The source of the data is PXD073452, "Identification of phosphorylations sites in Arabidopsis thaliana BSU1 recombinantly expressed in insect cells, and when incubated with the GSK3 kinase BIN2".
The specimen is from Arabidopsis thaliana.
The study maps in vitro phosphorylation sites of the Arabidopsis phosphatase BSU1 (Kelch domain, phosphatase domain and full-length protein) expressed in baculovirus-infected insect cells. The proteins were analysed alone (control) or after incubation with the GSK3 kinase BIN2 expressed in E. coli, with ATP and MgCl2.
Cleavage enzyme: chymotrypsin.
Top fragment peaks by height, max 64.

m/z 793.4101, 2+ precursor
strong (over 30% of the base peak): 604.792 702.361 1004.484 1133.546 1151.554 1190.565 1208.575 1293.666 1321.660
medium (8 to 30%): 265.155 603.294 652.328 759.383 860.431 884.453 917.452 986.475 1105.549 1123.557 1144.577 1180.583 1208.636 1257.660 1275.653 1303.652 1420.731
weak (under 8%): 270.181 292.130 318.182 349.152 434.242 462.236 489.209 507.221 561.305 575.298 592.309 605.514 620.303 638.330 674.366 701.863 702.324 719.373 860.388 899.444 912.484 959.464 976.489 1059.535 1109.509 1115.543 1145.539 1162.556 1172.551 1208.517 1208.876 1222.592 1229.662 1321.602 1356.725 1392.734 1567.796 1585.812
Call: M[Oxidation]AERVVGTGSFGIVF (99%)
PTMs: oxidation on M1; Elemental formula: C71H112N18O21S; Monoisotopic mass: 1584.7970 Da; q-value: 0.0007
Peak identities: y2 at 265.155; internal GIV at 270.181; internal GSF at 292.130; internal FGI at 318.182; internal GSFG at 349.152; a5 at 575.298; b5 at 603.294; b12++ at 604.792; b13-H2O++ at 652.328; a6 at 674.366; b14-H2O++ at 701.863; b6 at 702.361; b7 at 759.383; b8 at 860.431; y9 at 884.453; b9-H2O at 899.444; b9 at 917.452; a10 at 976.489; b10-H2O at 986.475; b10 at 1004.484; a11 at 1123.557; b11-H2O at 1133.546; b12-CH4SO at 1144.577; b11 at 1151.554; a12 at 1180.583; b12-H2O at 1190.565; b12 at 1208.575; b13-CH4SO at 1257.660; a13 at 1293.666; b13-H2O at 1303.652; b13 at 1321.660; b14-CH4SO at 1356.725; a14 at 1392.734; b14 at 1420.731; parent at 1585.812